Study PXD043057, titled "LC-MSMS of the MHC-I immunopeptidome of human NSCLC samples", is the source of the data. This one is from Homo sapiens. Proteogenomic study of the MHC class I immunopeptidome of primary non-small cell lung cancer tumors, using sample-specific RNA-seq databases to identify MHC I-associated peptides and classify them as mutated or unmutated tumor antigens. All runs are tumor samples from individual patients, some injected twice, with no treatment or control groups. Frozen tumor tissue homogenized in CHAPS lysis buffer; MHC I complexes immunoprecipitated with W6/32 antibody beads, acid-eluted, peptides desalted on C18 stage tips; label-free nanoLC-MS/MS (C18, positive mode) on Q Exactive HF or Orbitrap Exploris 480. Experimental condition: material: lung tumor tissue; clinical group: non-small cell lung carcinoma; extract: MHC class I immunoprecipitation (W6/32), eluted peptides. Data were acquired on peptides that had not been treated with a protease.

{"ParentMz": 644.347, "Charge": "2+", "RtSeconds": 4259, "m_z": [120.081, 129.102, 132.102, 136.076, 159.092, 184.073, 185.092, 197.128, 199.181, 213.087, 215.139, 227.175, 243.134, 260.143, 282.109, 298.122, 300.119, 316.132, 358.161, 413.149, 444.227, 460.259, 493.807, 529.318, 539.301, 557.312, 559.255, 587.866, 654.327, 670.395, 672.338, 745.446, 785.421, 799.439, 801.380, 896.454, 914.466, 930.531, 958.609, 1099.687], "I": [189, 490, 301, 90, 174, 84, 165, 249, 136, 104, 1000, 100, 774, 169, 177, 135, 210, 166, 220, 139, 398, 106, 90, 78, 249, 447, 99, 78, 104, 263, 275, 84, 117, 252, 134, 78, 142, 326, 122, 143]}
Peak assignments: 132.102 y1 +L, 930.531 y8, 243.134 b2 +IE, 358.161 b3 +D, 801.380 b7, 914.466 b8 +I, 896.454 b8-H2O, 215.139 a2, 282.109 internal DPS-H2O, 298.122 internal PSM-H2O, 300.119 internal DPS, 316.132 internal PSM, 444.227 internal PSMK, 460.259 internal SMKI, 557.312 internal PSMKI, 670.395 internal PSMKIL
Proposed sequence: IEDPSMKILEL
Match confidence: secure
Mods: none | Calculated monoisotopic mass: 1286.6792 Da | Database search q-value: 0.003 | Protein's organism: Homo sapiens | Precursor neutral mass: 1286.679 Da | Order taken from the database: I1-E2, P4-K7, L9-E10